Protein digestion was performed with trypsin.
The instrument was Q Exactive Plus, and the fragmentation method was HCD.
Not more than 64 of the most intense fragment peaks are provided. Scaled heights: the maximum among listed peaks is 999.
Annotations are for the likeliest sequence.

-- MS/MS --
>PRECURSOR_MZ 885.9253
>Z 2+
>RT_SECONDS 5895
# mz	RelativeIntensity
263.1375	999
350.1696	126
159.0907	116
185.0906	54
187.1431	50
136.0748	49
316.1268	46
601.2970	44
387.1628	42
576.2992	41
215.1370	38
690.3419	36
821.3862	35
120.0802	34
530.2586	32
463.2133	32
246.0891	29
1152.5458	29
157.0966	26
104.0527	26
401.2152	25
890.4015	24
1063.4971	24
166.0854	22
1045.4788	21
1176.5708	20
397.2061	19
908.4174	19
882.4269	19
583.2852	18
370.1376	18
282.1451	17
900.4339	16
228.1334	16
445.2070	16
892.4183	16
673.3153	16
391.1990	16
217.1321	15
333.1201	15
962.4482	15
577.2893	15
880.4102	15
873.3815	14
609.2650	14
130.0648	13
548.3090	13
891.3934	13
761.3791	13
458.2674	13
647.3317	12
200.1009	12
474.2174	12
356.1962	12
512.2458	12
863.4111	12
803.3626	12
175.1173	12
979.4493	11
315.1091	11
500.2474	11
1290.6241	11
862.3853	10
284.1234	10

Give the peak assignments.
- 104.0527: imm M
- 120.0802: imm F
- 136.0748: imm Y
- 157.0966: internal SP-CO
- 159.0907: imm W
- 166.0854: y1+
- 185.0906: internal SP
- 187.1431: a2+
- 215.1370: b2+
- 228.1334: internal IN
- 246.0891: internal NM
- 263.1375: y2+
- 315.1091: internal NMS-H2O
- 316.1268: internal WE
- 333.1201: internal NMS
- 350.1696: y3+
- 387.1628: internal WEA
- 401.2152: b3+
- 463.2133: internal PTTY
- 500.2474: internal LWEA
- 512.2458: b4-H2O+
- 530.2586: b4+
- 576.2992: internal PTTYI
- 583.2852: b5-H2O+
- 601.2970: b5+
- 690.3419: internal PTTYIN
- 882.4269: b8-H2O+
- 900.4339: b8+
- 1045.4788: b9-H2O+
- 1063.4971: b9+
- 1152.5458: y10-H2O+
- 1176.5708: b10+
- 1290.6241: b11+

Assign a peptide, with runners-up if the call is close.
TLWEAPTTYINMSPF
Confidence: 99%